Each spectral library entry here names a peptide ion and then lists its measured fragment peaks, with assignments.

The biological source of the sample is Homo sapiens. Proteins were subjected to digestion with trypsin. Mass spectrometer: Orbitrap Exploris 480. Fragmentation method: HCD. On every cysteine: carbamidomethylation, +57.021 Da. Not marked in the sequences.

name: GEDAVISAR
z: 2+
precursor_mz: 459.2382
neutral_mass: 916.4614
mz_array: [129.103, 131.082, 132.141, 136.075, 141.066, 158.093, 159.077, 159.092, 174.091, 175.119, 185.164, 187.072, 187.145, 215.103, 215.138, 229.129, 239.095, 273.157, 299.064, 302.101, 316.158, 333.188, 363.198, 373.135, 373.202, 441.250, 446.272, 464.248, 475.947, 479.097, 545.310, 579.274, 616.377, 646.356, 731.402, 759.436]
intensity_array: [13, 28, 7, 11, 39, 17, 83, 12, 9, 30, 14, 59, 15, 10, 17, 9, 9, 18, 15, 40, 13, 38, 15, 15, 11, 10, 100, 11, 10, 9, 96, 37, 39, 34, 71, 25]
ion: [null, null, null, null, null, "y1-NH3", "a2", null, null, "y1", null, "b2", null, null, null, "y2-NH3", null, null, null, "b3", "y3-NH3", "y3", null, "b4", null, null, "y4", null, null, null, null, null, "y6", null, "y7", null]
ID confidence: 0.99

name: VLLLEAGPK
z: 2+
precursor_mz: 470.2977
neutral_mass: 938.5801
mz_array: [110.071, 120.081, 124.667, 129.103, 130.086, 136.076, 143.118, 147.113, 155.082, 157.134, 163.802, 169.134, 173.128, 175.120, 183.149, 185.133, 185.165, 187.145, 195.088, 199.181, 213.160, 217.137, 226.155, 227.175, 243.134, 244.165, 293.112, 301.187, 326.244, 336.163, 348.228, 353.183, 356.218, 364.229, 372.224, 393.227, 447.255, 483.256, 484.272, 501.266, 598.396, 614.351, 695.443, 709.417, 727.266, 727.314, 727.435, 727.603, 840.518]
intensity_array: [6, 6, 1, 6, 2, 6, 2, 5, 3, 2, 1, 8, 2, 4, 2, 2, 83, 1, 2, 14, 38, 4, 6, 10, 2, 21, 2, 23, 3, 2, 6, 2, 2, 1, 27, 4, 1, 4, 2, 21, 3, 45, 7, 2, 2, 2, 100, 3, 25]
ion: [null, null, null, "y1-H2O", "y1-NH3", null, null, "y1", "internal GP", null, null, null, null, null, null, null, "a2", null, null, "internal LL-CO", "b2", null, "y2-H2O", "internal LL", "internal LE", "y2", null, "y3", "b3", null, null, null, "internal LLE", null, "y4", null, null, "y5-H2O", null, "y5", null, "y6", null, null, null, null, "y7", null, "y8"]
ID confidence: 0.99

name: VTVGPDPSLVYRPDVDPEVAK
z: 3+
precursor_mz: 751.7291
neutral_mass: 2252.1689
mz_array: [120.081, 127.087, 128.107, 129.102, 130.087, 136.076, 147.112, 149.097, 155.082, 169.133, 173.128, 175.120, 183.113, 185.093, 200.139, 201.123, 201.145, 213.087, 218.150, 227.103, 237.159, 242.113, 258.145, 270.108, 282.181, 298.176, 317.218, 326.173, 357.209, 369.177, 543.314, 562.302, 562.637, 633.005, 644.832, 652.346, 684.843, 694.367, 737.345, 746.346, 757.401, 794.420, 842.948, 845.416, 868.927, 869.432, 900.458, 902.425, 928.478, 948.993, 958.477, 969.504, 977.499, 1027.033, 1142.580, 1144.597, 1306.700, 1354.718, 1355.681, 1368.684, 1411.689, 1468.742, 1510.768, 1737.866]
intensity_array: [12, 18, 17, 18, 6, 12, 25, 7, 18, 9, 73, 8, 48, 11, 7, 63, 6, 30, 29, 10, 6, 8, 15, 27, 21, 6, 15, 9, 7, 9, 100, 10, 17, 6, 6, 6, 12, 8, 6, 6, 6, 13, 96, 6, 6, 8, 16, 7, 12, 19, 7, 9, 46, 15, 55, 7, 9, 9, 8, 8, 32, 7, 9, 7]
ion: [null, "internal GP-CO", null, "y1-H2O", "y1-NH3", "imm(Y)", "y1", null, "internal GP", null, "a2", null, "b2-H2O", "internal PS", "y2-H2O", "b2", null, "internal PD", "y2", "internal PE", null, null, "internal TVG", "internal GPD", "b3-H2O", "internal PSL", "y3", "internal PEV", "b4", "internal VGPD", "y5", null, null, null, "y11^2+", null, null, "y12^2+", null, null, "y7", "y14^2+", "y15^2+", null, null, null, "y16^2+", null, null, "y17^2+", null, "y9", "y18^2+", "y19^2+", null, null, null, null, null, null, null, null, null, null]
ID confidence: 0.99

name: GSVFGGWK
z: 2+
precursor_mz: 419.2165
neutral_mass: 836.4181
mz_array: [117.066, 120.081, 123.697, 127.050, 128.654, 129.102, 130.086, 136.075, 145.061, 147.113, 149.024, 156.078, 159.092, 159.113, 175.118, 180.045, 187.086, 198.124, 205.096, 216.113, 218.898, 219.149, 226.118, 249.124, 260.137, 262.119, 274.200, 277.117, 297.659, 333.192, 390.213, 446.272, 447.233, 519.271, 559.356, 560.358, 594.303, 689.398, 693.370]
intensity_array: [15, 57, 3, 7, 3, 14, 10, 5, 15, 19, 17, 4, 31, 15, 7, 4, 4, 10, 5, 6, 4, 13, 22, 10, 5, 9, 4, 5, 4, 17, 12, 7, 51, 5, 7, 11, 100, 6, 19]
ion: ["a2", "imm(F)", null, "b2-H2O", null, "y1-H2O", "y1-NH3", null, "b2", "y1", null, null, "imm(W)", null, null, null, null, null, "internal FG", null, null, null, "b3-H2O", null, null, "internal FGG", null, null, "y5^2+", "y2", "y3", null, "y4", null, null, null, "y5", null, "y6"]
ID confidence: 0.99